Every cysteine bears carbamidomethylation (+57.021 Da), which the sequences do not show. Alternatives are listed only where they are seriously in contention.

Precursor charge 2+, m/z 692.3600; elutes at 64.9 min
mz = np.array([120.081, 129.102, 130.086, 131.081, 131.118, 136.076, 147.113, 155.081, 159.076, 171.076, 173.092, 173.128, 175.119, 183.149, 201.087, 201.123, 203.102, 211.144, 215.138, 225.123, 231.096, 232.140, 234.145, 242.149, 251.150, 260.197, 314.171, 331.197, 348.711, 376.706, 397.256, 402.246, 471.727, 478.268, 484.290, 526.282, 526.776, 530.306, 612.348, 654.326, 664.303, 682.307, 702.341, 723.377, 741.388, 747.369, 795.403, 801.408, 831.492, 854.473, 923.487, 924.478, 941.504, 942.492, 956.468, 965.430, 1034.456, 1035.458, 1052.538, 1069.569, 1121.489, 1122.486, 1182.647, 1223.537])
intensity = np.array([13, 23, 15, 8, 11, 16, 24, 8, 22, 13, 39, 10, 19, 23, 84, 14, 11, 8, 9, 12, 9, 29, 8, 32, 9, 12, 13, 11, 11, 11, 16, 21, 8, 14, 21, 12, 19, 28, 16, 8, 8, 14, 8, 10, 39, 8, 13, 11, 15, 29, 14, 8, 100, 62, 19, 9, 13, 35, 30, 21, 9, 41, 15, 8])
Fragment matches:
  129.102 y1-H2O+
  130.086 y1-NH3+
  147.113 y1+
  173.092 a2+
  173.128 internal SL-CO
  201.087 b2+
  201.123 internal SL
  242.149 internal LQ
  251.150 internal HL
  260.197 y2+
  314.171 b3+
  397.256 y3+
  484.290 y4+
  526.282 y9-H2O++
  526.776 y9-NH3++
  612.348 y5+
  723.377 y6-H2O+
  741.388 y6+
  854.473 y7+
  923.487 y8-H2O+
  924.478 y8-NH3+
  941.504 y8+
  1052.538 y9-NH3+
  1069.569 y9+
  1182.647 y10+
Call: AELQSLEQSHLK via the M+1 peak
Probability correct: 0.90
PTMs: none
Molecular formula: C59H99N17O21
Theoretical neutral mass: 1381.7201 Da
Cleavages seen: 10 of 11
Protein: RB1-inducible coiled-coil protein 1 (RB1CC1, Q8TDY2)
Position in protein: 978-989
Protein's organism: Homo sapiens
Observed mass: 1382.705 Da (M+1 peak)
Residues whose order the peaks leave open: A1-E2

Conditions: Species sampled: Homo sapiens. Experimental condition: run type: fraction series; strain: HEK293; material: cells; dose: 250 µg peptide; fraction: 04. Peptides were produced with trypsin as the protease. Precursors were fragmented using HCD.